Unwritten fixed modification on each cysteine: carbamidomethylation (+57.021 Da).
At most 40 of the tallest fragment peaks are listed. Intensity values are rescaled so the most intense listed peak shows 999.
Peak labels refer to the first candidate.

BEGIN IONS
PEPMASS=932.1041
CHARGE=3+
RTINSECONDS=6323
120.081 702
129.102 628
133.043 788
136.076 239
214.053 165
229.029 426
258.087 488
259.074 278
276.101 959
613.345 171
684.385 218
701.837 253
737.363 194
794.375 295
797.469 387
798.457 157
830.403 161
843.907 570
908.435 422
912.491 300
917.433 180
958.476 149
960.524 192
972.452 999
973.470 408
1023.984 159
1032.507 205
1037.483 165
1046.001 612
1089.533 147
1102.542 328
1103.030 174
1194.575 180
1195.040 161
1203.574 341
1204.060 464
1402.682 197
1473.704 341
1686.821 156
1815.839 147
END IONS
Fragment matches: imm F = 120.081, imm C(cam) = 133.043, imm Y = 136.076, y2 = 276.101, b5 = 613.345, b6 = 684.385, b12^2 = 701.837, b13^2 = 737.363, b15^2 = 794.375, b7 = 797.469, b16^2 = 843.907, b17^2 = 908.435, b8 = 912.491, b18^2 = 972.452, b19-NH3^2 = 1037.483, b19^2 = 1046.001, b20^2 = 1102.542, b22-H2O^2 = 1194.575, b22-NH3^2 = 1195.040, b22^2 = 1203.574, b12 = 1402.682, b13 = 1473.704, b16 = 1686.821, b17 = 1815.839
Candidates:
- KAIHYALN(+0.98)CCGLAGGVEQFISDICP | 0.98
Modified residues: deamidation on N8 | Molecular formula: C121H188N32O38S3 | Calculated monoisotopic mass: 2793.2924 Da | Matched intensity: 68% | From protein: CD9 antigen (CD9, P21926) | Species: Homo sapiens

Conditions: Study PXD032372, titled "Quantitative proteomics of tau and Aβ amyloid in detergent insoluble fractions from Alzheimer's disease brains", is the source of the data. Species sampled: Homo sapiens. Conditions of this sample: material: frontal cortex; clinical group: Alzheimer's disease. The protein sample was treated with Lys-N for digestion. The peptide ions were fragmented by HCD; the mass spectrometer was Orbitrap Eclipse.